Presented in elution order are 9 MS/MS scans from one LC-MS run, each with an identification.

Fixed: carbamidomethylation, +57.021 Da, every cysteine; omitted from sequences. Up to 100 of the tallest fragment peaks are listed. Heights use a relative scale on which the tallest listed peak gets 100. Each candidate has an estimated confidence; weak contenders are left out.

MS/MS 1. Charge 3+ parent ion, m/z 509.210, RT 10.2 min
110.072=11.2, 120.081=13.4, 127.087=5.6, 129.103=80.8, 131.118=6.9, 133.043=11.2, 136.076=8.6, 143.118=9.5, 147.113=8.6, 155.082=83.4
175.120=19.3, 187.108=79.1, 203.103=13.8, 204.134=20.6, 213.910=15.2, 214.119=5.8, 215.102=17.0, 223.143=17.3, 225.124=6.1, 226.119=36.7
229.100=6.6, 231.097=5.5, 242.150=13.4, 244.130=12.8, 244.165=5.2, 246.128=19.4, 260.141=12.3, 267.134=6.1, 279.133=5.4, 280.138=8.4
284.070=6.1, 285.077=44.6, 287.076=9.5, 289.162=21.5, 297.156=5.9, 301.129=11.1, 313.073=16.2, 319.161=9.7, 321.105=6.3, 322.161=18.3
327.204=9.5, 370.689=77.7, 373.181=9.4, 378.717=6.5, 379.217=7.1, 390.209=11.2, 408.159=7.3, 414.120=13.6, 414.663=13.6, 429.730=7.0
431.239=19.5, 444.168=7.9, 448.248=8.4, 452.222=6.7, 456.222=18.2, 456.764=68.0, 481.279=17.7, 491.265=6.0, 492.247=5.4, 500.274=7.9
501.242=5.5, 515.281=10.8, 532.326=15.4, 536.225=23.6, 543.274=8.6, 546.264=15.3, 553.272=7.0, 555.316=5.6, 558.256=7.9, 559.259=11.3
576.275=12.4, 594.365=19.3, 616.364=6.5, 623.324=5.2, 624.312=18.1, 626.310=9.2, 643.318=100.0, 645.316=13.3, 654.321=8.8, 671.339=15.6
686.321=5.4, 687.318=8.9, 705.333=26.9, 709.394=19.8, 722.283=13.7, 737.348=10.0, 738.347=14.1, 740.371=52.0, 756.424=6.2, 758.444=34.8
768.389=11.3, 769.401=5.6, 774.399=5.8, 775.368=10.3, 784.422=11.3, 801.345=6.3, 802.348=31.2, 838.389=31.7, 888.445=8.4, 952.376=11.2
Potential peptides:
1. CLYHTEGESCNR (prob. 90%)
Calculated mass: 1524.6086 Da | Explained intensity: 8% | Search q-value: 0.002 | Protein match: Laminin subunit beta-1 (lamb1a, Q8JHV7) | Position in protein: 996-1007
Annotated peaks: 110.072 immonium H | 133.043 a_1 | 136.076 immonium Y | 175.120 y_1 | 246.128 a_2 | 289.162 y_2 | 536.225 y_4 | 722.283 y_6 | 952.376 y_8

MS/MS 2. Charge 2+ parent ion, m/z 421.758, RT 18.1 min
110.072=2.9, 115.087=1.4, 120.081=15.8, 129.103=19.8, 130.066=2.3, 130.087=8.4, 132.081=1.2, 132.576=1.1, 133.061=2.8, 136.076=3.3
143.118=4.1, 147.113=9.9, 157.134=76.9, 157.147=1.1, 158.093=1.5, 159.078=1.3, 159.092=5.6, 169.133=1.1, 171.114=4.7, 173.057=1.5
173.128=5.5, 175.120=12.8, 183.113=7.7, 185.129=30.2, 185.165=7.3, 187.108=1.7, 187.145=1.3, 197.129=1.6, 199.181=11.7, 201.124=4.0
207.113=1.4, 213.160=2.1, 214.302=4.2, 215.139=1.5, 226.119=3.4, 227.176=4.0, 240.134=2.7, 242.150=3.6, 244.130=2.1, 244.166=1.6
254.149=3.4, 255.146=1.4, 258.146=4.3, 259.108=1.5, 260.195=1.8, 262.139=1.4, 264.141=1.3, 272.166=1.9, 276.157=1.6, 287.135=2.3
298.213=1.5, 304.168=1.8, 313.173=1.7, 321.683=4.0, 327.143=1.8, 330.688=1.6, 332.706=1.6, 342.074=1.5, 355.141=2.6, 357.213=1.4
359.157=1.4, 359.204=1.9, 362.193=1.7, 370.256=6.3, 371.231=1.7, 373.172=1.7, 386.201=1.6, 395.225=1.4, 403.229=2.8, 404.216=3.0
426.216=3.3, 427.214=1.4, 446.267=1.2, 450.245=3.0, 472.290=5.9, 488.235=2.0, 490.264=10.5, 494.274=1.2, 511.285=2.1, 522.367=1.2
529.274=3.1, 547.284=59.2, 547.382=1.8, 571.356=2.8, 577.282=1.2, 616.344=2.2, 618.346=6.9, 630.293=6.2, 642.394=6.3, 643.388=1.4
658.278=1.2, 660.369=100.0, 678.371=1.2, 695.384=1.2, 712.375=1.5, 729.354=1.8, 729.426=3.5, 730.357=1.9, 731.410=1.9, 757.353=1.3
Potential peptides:
1. LSAVLSPR (prob. 90%)
Calculated mass: 841.5022 Da | Explained intensity: 10% | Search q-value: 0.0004 | Protein match: Uncharacterized protein wu:fi37e09 isoform X1 (wu:fi37e09, A0A8M1RI06) | Position in protein: 346-353
Annotated peaks: 158.093 y_1-NH3 | 173.128 a_2 | 175.120 y_1 | 183.113 b_2-H2O | 201.124 b_2 | 244.166 a_3 | 254.149 b_3-H2O | 255.146 y_2-NH3 | 359.204 y_3 | 371.231 b_4 | 472.290 y_4 | 642.394 y_6 | 729.426 y_7

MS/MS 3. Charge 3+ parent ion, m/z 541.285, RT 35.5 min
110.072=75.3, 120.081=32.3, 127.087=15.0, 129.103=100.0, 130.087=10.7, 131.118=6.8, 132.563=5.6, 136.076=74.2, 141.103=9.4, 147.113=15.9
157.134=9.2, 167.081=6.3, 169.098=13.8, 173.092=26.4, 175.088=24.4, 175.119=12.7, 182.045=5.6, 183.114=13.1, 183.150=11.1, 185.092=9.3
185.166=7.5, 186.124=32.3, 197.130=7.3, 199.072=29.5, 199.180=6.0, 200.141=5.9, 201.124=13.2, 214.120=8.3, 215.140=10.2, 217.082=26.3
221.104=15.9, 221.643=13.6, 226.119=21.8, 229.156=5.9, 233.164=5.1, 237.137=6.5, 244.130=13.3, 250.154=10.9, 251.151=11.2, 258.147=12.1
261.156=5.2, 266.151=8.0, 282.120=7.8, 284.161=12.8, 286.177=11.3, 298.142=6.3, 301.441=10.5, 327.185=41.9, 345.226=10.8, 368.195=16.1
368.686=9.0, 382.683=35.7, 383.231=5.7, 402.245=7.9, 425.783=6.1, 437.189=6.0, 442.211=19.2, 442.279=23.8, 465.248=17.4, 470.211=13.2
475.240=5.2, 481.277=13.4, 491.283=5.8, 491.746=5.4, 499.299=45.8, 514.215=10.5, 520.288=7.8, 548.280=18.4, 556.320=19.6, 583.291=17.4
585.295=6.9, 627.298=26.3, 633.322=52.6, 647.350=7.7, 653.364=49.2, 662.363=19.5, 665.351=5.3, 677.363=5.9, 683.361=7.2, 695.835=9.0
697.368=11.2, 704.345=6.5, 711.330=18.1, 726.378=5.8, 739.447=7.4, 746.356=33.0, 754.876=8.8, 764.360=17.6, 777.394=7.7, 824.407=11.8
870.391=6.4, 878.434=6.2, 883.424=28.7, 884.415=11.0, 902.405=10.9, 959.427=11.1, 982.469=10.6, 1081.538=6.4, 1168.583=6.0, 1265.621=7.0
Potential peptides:
1. LDKPSVVHYICYK (prob. 99%)
Calculated mass: 1620.8334 Da | Explained intensity: 37% | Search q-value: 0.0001 | Protein match: Lysosomal phospholipase A and acyltransferase precursor (pla2g15, A0AB13A862) | Position in protein: 58-70
Annotated peaks: 110.072 immonium H | 129.103 y_1-H2O | 130.087 y_1-NH3 | 136.076 immonium Y | 147.113 y_1 | 201.124 a_2 | 266.151 internal-PSV-H2O | 284.161 internal-PSV | 286.177 internal-SVV | 383.231 internal-PSVV | 437.189 internal-YIC | 442.211 y_6++ | 465.248 y_11+++ | 470.211 y_3 | 491.746 y_7++ | 520.288 b_9++ | 583.291 y_4 | 633.322 y_10++ | 697.368 y_11++ | 739.447 b_7 | 746.356 y_5 | 754.876 y_12++ | 883.424 y_6 | 982.469 y_7 | 1081.538 y_8 | 1168.583 y_9 | 1265.621 y_10

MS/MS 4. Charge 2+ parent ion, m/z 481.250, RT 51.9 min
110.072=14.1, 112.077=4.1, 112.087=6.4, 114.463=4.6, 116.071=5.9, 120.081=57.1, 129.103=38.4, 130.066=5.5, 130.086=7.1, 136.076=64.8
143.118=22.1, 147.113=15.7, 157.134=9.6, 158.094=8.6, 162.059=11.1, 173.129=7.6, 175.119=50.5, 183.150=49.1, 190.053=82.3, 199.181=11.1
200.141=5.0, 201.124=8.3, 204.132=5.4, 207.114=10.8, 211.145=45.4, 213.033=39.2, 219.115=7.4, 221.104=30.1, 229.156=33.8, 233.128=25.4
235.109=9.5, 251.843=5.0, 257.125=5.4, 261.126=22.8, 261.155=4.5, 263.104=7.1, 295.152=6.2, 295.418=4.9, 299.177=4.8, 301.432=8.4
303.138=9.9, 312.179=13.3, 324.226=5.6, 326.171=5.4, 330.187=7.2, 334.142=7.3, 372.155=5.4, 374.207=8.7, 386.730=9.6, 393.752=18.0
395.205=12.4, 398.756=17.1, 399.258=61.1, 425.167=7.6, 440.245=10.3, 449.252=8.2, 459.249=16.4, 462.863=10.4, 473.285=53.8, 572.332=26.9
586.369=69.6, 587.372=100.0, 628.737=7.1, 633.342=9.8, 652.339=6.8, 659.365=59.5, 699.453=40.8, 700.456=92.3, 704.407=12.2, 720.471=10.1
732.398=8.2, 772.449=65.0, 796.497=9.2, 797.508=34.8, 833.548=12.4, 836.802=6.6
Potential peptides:
1. [Acetyl]-M[Oxidation]LSLFHR (prob. 99%)
Calculated mass: 960.4851 Da | Explained intensity: 28% | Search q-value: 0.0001 | Protein match: ADP-ribosylation factor-like 8Bb (arl8bb, F1RBH2) | Position in protein: 1-7
Annotated peaks: 110.072 immonium H | 112.087 immonium R-NH3 | 120.081 immonium F | 158.094 y_1-NH3 | 162.059 a_1 | 175.119 y_1 | 190.053 b_1 | 295.152 y_2-NH3 | 303.138 b_2 | 312.179 y_2 | 326.171 b_3-CH4SO | 330.187 y_5++ | 386.730 y_6++ | 449.252 p-CH4SO++ | 459.249 y_3 | 572.332 y_4 | 659.365 y_5 | 772.449 y_6
Probable co-eluting peptide: YPLIGQLR, charge 2, m/z 480.29; its peaks: 261.126 b_2 | 374.207 b_3 | 473.285 y_4 | 586.369 y_5 | 699.453 y_6

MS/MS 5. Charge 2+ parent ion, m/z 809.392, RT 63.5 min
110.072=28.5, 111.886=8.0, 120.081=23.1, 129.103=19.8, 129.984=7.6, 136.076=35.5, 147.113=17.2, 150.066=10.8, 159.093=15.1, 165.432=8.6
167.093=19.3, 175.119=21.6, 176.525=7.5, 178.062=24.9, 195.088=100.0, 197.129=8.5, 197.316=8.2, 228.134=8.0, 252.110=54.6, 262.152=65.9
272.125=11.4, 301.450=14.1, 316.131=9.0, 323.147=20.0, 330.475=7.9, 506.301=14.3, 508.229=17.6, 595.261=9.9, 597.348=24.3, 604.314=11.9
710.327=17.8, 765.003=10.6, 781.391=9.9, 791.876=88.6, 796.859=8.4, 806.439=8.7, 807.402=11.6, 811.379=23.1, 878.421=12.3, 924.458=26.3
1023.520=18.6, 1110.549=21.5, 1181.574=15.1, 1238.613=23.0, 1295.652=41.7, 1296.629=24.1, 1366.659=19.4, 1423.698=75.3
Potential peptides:
1. GHGAGGASVLTFWDSR (prob. 99%)
Calculated mass: 1616.7696 Da | Explained intensity: 60% | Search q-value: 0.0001
Annotated peaks: 110.072 immonium H | 120.081 immonium F | 159.093 immonium W | 167.093 a_2 | 175.119 y_1 | 195.088 b_2 | 252.110 b_3 | 262.152 y_2 | 323.147 b_4 | 508.229 b_7 | 595.261 b_8 | 710.327 y_5 | 807.402 b_10 | 811.379 y_6 | 924.458 y_7 | 1023.520 y_8 | 1110.549 y_9 | 1238.613 y_11 | 1295.652 y_12 | 1366.659 y_13 | 1423.698 y_14

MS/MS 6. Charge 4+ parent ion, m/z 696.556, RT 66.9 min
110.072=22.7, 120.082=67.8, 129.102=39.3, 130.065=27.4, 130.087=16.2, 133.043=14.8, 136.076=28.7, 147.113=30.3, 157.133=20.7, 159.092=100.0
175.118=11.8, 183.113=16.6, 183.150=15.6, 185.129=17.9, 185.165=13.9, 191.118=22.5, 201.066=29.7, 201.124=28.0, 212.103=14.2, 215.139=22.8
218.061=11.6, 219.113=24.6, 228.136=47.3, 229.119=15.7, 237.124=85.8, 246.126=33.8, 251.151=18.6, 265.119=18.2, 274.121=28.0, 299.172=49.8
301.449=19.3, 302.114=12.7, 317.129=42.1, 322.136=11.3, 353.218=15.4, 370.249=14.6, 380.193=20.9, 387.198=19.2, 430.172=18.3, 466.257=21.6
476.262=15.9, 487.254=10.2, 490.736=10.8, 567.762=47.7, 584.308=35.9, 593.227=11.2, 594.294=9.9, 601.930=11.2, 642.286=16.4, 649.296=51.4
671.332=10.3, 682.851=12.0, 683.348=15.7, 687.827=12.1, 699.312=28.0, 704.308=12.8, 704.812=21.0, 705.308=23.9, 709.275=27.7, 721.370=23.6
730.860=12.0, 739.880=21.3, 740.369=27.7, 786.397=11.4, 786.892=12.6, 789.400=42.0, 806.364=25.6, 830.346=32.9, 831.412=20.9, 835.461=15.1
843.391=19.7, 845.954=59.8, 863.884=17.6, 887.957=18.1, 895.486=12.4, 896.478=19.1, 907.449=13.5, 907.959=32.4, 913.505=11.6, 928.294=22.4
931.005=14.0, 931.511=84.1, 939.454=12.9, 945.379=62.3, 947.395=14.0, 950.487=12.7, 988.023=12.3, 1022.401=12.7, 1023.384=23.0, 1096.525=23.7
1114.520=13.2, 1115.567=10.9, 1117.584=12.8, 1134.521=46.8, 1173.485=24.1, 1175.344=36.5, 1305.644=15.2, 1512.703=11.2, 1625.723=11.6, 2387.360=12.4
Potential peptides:
1. LHEFDGMDIDWQYPGHNGSPPQDK (prob. 90%)
Calculated mass: 2782.2082 Da | Explained intensity: 27% | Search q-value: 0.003 | Protein match: chitinase (chia.1, Q7ZVF1) | Position in protein: 130-153
Annotated peaks: 110.072 immonium H | 120.082 immonium F | 129.102 y_1-H2O | 130.087 y_1-NH3 | 136.076 immonium Y | 147.113 y_1 | 159.092 immonium W | 251.151 b_2 | 380.193 b_3 | 430.172 internal-DWQ | 487.254 y_4 | 584.308 y_5 | 642.286 b_5 | 671.332 y_6 | 699.312 b_6 | 704.308 y_13-NH3++ | 704.812 y_13-NH3++ iso1 | 705.308 y_13-NH3++ iso2 | 830.346 b_7 | 945.379 b_8 | 1173.485 b_10

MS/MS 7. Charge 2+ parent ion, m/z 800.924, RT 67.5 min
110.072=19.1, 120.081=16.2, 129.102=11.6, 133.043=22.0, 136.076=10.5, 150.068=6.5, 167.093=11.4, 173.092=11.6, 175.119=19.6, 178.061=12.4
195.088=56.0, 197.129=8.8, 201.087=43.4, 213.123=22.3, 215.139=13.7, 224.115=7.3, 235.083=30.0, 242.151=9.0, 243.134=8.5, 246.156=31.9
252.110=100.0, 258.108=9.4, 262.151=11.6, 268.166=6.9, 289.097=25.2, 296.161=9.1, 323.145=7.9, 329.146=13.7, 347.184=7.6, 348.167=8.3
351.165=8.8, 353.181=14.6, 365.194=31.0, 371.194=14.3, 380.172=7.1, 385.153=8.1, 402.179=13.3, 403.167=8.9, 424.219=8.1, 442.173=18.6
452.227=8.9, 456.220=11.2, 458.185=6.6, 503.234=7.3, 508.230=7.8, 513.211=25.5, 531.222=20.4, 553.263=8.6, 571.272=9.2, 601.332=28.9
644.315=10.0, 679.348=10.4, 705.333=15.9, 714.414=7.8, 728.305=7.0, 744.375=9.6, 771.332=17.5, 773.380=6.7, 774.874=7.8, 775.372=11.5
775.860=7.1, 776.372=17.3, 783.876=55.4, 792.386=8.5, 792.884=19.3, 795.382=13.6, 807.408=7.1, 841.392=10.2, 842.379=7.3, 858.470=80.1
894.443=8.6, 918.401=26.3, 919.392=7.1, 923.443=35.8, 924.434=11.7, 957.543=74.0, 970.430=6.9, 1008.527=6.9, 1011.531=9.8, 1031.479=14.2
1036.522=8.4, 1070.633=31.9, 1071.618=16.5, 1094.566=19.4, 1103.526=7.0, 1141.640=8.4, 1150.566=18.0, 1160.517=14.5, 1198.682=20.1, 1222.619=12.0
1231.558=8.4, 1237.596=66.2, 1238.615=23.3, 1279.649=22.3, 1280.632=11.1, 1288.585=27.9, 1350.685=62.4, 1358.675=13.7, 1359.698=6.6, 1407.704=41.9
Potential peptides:
1. ELCGAIVGSLPESIR (prob. 99%)
Calculated mass: 1599.8290 Da | Explained intensity: 25% | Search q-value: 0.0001 | Protein match: Complement C3a.1 precursor (c3a.1, A0A8M1P7C1) | Position in protein: 1138-1152
Annotated peaks: 133.043 immonium C(cam) | 175.119 y_1 | 215.139 a_2 | 242.151 internal-GAI | 243.134 b_2 | 289.097 internal-CGA | 385.153 b_3-H2O | 402.179 internal-LCGA | 403.167 b_3 | 442.173 b_4-H2O | 513.211 b_5-H2O | 531.222 b_5 | 601.332 y_5 | 644.315 b_6 | 714.414 y_6 | 858.470 y_8 | 957.543 y_9 | 1070.633 y_10 | 1198.682 y_12
Probable co-eluting peptide: GHGAGGASIVTFWDAR, charge 2, m/z 801.39; its peaks: 195.088 b_2 | 246.156 y_2 | 252.110 b_3 | 323.145 b_4 | 380.172 b_5 | 508.230 b_7 | 795.382 y_6 | 807.408 b_10 | 894.443 y_7 | 1094.566 y_9 | 1222.619 y_11 | 1279.649 y_12 | 1350.685 y_13 | 1407.704 y_14

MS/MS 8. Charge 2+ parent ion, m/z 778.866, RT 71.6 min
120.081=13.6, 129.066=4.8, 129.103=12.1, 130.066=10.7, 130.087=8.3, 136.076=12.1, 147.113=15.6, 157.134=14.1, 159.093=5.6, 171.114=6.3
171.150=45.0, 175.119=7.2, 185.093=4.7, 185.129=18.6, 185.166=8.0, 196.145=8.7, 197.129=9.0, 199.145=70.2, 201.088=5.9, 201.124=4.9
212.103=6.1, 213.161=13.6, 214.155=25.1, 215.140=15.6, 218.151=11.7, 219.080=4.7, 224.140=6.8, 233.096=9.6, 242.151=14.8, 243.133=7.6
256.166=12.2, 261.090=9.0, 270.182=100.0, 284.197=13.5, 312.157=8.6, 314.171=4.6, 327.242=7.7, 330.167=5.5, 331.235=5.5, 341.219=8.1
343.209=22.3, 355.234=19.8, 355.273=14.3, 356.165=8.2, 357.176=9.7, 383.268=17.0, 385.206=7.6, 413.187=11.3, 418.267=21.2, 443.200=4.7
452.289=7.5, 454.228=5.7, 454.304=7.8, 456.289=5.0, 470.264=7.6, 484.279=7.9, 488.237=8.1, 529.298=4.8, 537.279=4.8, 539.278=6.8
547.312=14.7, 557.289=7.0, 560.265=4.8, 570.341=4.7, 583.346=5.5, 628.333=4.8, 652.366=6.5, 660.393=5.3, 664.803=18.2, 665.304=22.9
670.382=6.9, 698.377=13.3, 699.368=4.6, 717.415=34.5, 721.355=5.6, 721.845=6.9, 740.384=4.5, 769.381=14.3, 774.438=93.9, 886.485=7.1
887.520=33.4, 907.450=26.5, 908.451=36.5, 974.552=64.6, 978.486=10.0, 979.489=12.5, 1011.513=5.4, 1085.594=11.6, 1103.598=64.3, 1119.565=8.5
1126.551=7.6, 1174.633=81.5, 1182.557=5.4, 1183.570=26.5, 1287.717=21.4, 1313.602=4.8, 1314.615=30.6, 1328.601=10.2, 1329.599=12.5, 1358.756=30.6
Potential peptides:
1. EMLGDFM[Oxidation]FNIPAR (prob. 90%)
Calculated mass: 1555.7163 Da | Explained intensity: 11% | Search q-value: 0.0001 | Protein match: Uncharacterized protein ces2b (ces2b, A0A8M9PZ17) | Position in protein: 406-418
Annotated peaks: 120.081 immonium F | 175.119 y_1 | 233.096 a_2 | 261.090 b_2 | 343.209 y_3 | 356.165 b_3-H2O | 413.187 b_4-H2O | 456.289 y_4 | 570.341 y_5 | 717.415 y_6 | 1011.513 y_8 | 1119.565 y_10-CH4SO | 1126.551 y_9 | 1183.570 y_10
Probable co-eluting peptide: VVALAESLGGIESLAK, charge 2, m/z 778.95; its peaks: 147.113 y_1 | 199.145 b_2 | 218.151 y_2 | 270.182 b_3 | 331.235 y_3 | 383.268 b_4 | 418.267 y_4 | 454.304 b_5 | 547.312 y_5 | 583.346 b_6 | 660.393 y_6 | 670.382 b_7 | 774.438 y_8 | 887.520 y_9 | 974.552 y_10 | 1103.598 y_11 | 1174.633 y_12 | 1287.717 y_13 | 1358.756 y_14

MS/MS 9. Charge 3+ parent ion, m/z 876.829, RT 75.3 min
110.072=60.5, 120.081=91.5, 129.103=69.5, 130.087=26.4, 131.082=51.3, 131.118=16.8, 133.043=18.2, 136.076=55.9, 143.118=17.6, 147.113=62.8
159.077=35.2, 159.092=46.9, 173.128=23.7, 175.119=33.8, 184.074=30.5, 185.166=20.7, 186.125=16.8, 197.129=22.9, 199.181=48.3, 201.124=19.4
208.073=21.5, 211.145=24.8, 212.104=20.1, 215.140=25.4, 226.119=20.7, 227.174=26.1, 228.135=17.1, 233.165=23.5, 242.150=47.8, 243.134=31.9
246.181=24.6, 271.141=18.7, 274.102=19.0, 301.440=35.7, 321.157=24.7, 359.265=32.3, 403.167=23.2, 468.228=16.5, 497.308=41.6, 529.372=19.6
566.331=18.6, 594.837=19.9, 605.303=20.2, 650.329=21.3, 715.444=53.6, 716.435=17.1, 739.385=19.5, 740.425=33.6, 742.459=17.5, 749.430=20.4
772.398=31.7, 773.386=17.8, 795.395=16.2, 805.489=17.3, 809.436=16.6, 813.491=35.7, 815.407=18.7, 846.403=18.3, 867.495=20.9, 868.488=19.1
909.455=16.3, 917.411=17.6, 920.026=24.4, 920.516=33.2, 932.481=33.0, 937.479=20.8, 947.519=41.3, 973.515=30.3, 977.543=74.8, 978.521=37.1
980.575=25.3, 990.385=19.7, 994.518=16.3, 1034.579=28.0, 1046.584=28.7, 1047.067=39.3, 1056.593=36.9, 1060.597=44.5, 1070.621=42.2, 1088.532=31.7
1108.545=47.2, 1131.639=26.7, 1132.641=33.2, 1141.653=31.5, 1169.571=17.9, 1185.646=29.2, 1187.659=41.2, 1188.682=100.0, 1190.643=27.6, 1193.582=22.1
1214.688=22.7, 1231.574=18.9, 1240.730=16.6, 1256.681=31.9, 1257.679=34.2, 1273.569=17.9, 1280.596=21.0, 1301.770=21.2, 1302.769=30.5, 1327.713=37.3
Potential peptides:
1. AAQIELLHALAGIAAENNLGEGILVK (prob. 99%)
Calculated mass: 2627.4647 Da | Explained intensity: 36% | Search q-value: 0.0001 | Protein match: Eukaryotic translation initiation factor 3 subunit C (eif3c, Q6PFQ2) | Position in protein: 348-373
Annotated peaks: 110.072 immonium H | 129.103 y_1-H2O | 130.087 y_1-NH3 | 147.113 y_1 | 242.150 internal-LAG | 246.181 y_2 | 271.141 b_3 | 359.265 y_3 | 529.372 y_5 | 566.331 b_11++ | 594.837 b_12++ | 715.444 y_7 | 740.425 y_15-H2O++ | 749.430 y_15++ | 868.488 y_18-NH3++ | 947.519 b_9 | 977.543 b_20-NH3++ | 1056.593 y_10 | 1060.597 b_10 | 1131.639 b_11 | 1132.641 b_11 iso1 | 1185.646 y_11 | 1188.682 b_12 | 1256.681 y_12 | 1257.679 y_12 iso1 | 1301.770 b_13 | 1302.769 b_13 iso1 | 1327.713 y_13

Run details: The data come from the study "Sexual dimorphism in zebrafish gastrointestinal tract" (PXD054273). Source species: Danio rerio. Conditions of this sample: material: gastrointestinal tract. Protease for the digest: trypsin. Instrument and fragmentation method: Q Exactive HF, HCD.